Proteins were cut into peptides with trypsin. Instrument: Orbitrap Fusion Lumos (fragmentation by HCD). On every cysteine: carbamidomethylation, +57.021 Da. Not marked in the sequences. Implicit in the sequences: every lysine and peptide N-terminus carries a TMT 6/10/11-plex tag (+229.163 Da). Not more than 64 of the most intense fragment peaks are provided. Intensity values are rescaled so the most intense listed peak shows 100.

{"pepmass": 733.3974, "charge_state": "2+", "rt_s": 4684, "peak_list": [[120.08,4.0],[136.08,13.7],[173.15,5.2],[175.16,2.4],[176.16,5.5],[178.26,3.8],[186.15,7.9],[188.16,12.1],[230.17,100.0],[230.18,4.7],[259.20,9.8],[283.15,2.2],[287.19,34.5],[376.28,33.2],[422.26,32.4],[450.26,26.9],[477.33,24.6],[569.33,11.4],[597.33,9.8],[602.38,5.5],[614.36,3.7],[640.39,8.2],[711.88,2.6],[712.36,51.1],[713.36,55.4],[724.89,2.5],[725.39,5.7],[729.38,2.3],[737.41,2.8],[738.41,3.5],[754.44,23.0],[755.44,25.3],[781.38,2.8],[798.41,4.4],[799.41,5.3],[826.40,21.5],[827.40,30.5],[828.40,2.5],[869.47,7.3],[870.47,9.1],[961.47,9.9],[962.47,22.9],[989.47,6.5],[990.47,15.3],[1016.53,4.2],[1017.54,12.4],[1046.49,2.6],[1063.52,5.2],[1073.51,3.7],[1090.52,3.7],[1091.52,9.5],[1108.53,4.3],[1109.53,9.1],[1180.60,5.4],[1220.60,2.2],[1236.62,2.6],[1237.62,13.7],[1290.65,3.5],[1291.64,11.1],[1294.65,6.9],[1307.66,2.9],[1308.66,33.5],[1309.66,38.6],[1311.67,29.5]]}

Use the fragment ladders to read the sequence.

The 2+ precursor at m/z 733.3974 corresponds to a neutral mass of 1464.780 Da.

y series from the C-terminal end, starting value H2O + H+ (19.018):
y1 376.28: +357.26 = K(+229.16)
y2 477.33: +101.05 = T
y3 640.39: +163.06 = Y
y4 754.44: +114.05 = N
y5 869.47: +115.03 = D
y6 1016.53: +147.06 = F
Subtract the last y ion from the whole peptide (MH+): 449.26 = a gap consistent with G + Y, after taking off the terminal +229.16

In the b series, reading runs from the N-terminus and begins at a proton (1.007):
b1 287.19: +286.18 = G with the terminal +229.16
b2 450.26: +163.07 = Y
b3 597.33: +147.07 = F
b4 712.36: +115.03 = D
b5 826.40: +114.04 = N
b6 989.47: +163.07 = Y
b7 1090.52: +101.05 = T
Delta mass, final b ion to full peptide (MH+ minus water): 357.26 = K(+229.16)

The matching sequence is GYFDNYTK, which has a calculated mass of 1464.765 Da.

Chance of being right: 99%
Peak assignments:
120.08  F immonium
136.08  Y immonium
230.17  tag ion
259.20  a1
287.19  b1
376.28  y1
422.26  a2
450.26  b2
477.33  y2
569.33  a3
597.33  b3
640.39  y3
712.36  b4
737.41  y4-NH3
754.44  y4
798.41  a5
826.40  b5
869.47  y5
961.47  a6
989.47  b6
1016.53  y6
1090.52  b7